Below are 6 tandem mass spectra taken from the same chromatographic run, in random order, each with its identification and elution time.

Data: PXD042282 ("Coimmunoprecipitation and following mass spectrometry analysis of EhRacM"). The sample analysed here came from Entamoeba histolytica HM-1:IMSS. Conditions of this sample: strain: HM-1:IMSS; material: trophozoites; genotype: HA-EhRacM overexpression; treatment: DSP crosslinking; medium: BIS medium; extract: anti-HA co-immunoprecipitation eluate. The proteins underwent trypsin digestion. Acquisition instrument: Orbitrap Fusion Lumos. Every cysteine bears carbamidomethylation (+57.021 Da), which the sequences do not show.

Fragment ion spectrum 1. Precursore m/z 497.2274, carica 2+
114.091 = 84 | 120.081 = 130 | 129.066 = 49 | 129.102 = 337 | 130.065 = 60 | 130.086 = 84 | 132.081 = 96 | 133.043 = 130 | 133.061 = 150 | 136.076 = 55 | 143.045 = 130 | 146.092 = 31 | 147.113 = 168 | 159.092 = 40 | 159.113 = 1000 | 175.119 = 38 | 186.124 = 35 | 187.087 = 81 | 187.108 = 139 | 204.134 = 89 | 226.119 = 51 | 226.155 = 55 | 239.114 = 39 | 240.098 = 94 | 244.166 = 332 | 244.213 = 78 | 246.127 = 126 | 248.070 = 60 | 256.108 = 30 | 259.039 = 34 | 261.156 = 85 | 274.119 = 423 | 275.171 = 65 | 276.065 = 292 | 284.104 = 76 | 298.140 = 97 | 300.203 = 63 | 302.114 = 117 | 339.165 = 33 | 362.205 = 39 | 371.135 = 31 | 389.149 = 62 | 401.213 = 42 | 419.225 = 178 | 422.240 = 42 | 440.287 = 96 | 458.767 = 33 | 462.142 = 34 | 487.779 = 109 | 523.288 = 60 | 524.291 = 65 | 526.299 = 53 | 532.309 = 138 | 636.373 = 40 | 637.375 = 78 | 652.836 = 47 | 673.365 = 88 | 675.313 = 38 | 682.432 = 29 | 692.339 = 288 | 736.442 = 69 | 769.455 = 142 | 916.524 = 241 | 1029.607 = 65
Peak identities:
ion	m/z
a2	274.119
y1-H2O	129.102
y6	692.339
y4	419.225
y1	147.113
y5	532.309
immonium C(cam)	133.043
b2	302.114
y2	261.156
y1-NH3	130.086
b2-H2O	284.104
y4-H2O	401.213
immonium W	159.092
y3	362.205
y6-NH3	675.313
b3	462.142
First choice: DWCLGTNK, probability 0.99
Further peaks fit a co-eluting peptide: SVDCIFSNKPVPK, 3+, precursor 497.59. Ions: b2 187.108, y2 244.166, y4 440.287, y7 769.455, y8 916.524, y9 1029.607
Elution time: 47.9 minutes

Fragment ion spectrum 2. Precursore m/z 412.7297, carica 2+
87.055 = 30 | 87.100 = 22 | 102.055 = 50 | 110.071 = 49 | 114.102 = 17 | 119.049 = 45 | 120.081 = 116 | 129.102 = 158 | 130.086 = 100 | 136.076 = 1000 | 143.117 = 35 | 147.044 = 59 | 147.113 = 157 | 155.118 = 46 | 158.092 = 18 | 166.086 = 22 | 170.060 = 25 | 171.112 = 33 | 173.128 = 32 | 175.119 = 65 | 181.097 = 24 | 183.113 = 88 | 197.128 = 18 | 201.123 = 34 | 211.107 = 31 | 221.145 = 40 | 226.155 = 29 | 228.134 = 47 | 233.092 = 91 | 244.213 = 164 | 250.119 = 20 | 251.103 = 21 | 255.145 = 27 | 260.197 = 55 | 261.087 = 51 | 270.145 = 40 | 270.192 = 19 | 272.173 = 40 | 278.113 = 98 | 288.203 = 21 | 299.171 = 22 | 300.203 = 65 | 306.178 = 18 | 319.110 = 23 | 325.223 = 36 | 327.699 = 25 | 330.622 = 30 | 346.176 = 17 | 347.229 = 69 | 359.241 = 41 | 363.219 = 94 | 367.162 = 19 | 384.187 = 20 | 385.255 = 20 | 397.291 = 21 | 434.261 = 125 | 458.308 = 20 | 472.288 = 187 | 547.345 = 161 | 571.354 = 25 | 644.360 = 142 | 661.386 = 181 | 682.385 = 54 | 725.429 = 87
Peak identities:
ion	m/z
immonium Y	136.076
y6	661.386
y5	547.345
y1-H2O	129.102
y1	147.113
y6-NH3	644.360
y4	434.261
y1-NH3	130.086
b2	278.113
internal LS-H2O	183.113
y3	347.229
y2	260.197
b2-NH3	261.087
internal NL	228.134
internal LS	201.123
internal LS-CO	173.128
immonium N	87.055
a2	250.119
First choice: YNLSSLK, probability 0.99
Elution time: 46.1 minutes

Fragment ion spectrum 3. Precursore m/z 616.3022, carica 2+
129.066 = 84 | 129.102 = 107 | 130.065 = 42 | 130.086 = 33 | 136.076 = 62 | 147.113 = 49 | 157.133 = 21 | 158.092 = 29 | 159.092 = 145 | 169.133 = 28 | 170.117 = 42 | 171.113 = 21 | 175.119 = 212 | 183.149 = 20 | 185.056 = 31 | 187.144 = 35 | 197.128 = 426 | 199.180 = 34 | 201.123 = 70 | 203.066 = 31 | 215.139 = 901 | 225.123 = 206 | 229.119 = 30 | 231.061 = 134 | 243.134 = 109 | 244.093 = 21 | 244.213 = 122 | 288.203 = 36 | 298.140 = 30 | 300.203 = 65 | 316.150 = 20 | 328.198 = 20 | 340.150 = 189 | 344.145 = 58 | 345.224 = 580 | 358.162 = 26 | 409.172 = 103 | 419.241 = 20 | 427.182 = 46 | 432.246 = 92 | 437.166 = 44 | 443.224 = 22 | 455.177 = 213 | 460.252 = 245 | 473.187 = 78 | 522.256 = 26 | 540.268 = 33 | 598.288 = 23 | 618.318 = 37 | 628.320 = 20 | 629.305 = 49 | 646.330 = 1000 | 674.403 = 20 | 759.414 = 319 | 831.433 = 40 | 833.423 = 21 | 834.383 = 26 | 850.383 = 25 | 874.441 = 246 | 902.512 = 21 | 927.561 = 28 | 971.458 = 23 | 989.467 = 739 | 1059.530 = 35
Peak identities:
ion	m/z
y5	646.330
a2	215.139
y8	989.467
y3	345.224
y6	759.414
y7	874.441
y4	460.252
b4-H2O	455.177
y1	175.119
b2-H2O	225.123
b3-H2O	340.150
immonium W	159.092
internal DD	231.061
b2	243.134
b4	473.187
internal ID-CO	201.123
internal IDD	344.145
y5-NH3	629.305
y2	288.203
internal DD-CO	203.066
internal ID	229.119
y1-NH3	158.092
b3	358.162
y8-H2O	971.458
y4-NH3	443.224
internal GI	171.113
y5-H2O	628.320
y3-NH3	328.198
First choice: EIDDIWDGIR, probability 0.99
Elution time: 70.9 minutes

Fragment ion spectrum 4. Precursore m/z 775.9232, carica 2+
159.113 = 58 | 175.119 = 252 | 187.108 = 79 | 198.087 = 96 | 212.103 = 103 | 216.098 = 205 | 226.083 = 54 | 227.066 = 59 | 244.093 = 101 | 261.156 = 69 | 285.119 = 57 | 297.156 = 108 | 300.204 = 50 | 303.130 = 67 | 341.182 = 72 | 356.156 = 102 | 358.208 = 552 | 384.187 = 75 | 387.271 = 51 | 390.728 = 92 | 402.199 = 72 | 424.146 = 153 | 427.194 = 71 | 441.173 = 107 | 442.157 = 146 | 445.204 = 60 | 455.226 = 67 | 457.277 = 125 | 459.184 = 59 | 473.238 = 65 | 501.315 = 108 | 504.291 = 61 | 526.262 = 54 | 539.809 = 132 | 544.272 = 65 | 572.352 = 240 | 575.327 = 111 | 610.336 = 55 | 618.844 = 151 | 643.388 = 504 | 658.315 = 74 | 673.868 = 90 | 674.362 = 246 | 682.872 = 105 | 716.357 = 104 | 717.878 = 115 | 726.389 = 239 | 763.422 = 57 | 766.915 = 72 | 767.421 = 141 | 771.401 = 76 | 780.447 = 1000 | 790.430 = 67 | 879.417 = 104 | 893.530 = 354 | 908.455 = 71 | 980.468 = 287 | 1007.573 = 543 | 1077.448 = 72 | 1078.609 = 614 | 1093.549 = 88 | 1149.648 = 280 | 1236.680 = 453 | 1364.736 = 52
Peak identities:
ion	m/z
y7	780.447
y10	1078.609
y9	1007.573
y6	643.388
y12	1236.680
y8	893.530
y11	1149.648
y1	175.119
y13-NH3 2+	674.362
y5	572.352
y14 2+	726.389
internal SQ	216.098
y12 2+	618.844
y10 2+	539.809
y14-NH3 2+	717.878
y11 2+	575.327
b3-H2O	297.156
y4	501.315
y13 2+	682.872
internal SQ-H2O	198.087
y7 2+	390.728
y13-H2O 2+	673.868
b2	187.108
b8	771.401
b4-H2O	384.187
b7	658.315
b4	402.199
precursor-H2O 2+	766.915
b9	908.455
internal SQS	303.130
b5-H2O	455.226
b6	544.272
b5	473.238
y9 2+	504.291
a2	159.113
internal SQS-H2O	285.119
y7-NH3	763.422
y12-NH3 2+	610.336
b6-H2O	526.262
y13	1364.736
y3	387.271
First choice: VSQSAANIHAANLVR, probability 0.99
Elution time: 40.9 minutes

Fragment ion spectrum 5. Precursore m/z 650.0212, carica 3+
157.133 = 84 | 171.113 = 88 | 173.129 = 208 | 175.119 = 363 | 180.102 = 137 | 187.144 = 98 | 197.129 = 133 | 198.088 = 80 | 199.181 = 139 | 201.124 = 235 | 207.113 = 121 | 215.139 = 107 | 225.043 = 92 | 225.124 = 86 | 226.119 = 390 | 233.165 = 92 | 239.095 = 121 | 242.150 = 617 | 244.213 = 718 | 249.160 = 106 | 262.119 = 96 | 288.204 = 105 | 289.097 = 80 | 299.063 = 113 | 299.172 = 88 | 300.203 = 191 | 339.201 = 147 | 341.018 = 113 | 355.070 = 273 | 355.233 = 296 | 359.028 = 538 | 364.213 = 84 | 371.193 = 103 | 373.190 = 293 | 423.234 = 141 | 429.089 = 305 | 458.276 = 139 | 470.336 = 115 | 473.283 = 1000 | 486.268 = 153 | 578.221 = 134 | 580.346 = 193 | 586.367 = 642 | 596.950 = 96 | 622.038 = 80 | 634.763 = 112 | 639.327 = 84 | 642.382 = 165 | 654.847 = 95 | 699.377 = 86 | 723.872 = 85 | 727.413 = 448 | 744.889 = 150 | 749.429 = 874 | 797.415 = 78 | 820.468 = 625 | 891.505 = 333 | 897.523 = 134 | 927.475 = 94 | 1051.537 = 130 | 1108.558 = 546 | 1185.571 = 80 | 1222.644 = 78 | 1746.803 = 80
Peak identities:
ion	m/z
y4	473.283
y6	749.429
y5	586.367
y7	820.468
b2	242.150
y10	1108.558
b6	727.413
internal PQ	226.119
y1	175.119
y8	891.505
b3	355.233
internal PQF	373.190
b5	580.346
internal LPQF	486.268
internal QLP	339.201
b8	897.523
y9	1051.537
y2	288.204
internal LGQ	299.172
internal IG	171.113
b2-NH3	225.124
internal GCA	289.097
y14 2+	797.415
First choice: IQLPQFIGCAAYLGQIR, probability 0.99
Elution time: 84.6 minutes

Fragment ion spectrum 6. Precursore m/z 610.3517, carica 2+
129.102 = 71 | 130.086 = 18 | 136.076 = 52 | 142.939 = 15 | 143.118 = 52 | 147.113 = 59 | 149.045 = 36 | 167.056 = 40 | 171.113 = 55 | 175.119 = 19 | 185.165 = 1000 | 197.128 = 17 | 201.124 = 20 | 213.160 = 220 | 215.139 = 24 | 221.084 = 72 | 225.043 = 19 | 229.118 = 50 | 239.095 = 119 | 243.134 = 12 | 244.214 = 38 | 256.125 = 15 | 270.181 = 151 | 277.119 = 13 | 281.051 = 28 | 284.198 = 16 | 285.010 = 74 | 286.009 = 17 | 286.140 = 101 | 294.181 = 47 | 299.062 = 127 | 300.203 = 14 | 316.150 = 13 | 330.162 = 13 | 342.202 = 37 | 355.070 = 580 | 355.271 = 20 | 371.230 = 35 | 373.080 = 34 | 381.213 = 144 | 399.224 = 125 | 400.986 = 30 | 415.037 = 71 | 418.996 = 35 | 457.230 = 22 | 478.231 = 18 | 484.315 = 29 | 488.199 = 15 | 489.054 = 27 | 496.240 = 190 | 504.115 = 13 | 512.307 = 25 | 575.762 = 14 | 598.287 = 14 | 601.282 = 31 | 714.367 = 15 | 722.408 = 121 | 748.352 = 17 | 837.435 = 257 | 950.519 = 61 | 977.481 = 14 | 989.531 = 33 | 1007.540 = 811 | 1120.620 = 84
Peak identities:
ion	m/z
a2	185.165
y9	1007.540
y7	837.435
b2	213.160
y4	496.240
b3	270.181
y3	381.213
internal IGLD	399.224
y6	722.408
internal GLD	286.140
y10	1120.620
y1-H2O	129.102
y8	950.519
y1	147.113
internal IG	171.113
internal IG-CO	143.118
internal LD	229.118
y2	294.181
internal LDL	342.202
y9-H2O	989.531
internal DLID	457.230
internal LD-CO	201.124
y1-NH3	130.086
y4-H2O	478.231
internal IGL	284.198
internal IDS	316.150
First choice: VIGLDLIDSFK, probability 0.99
Elution time: 83.8 minutes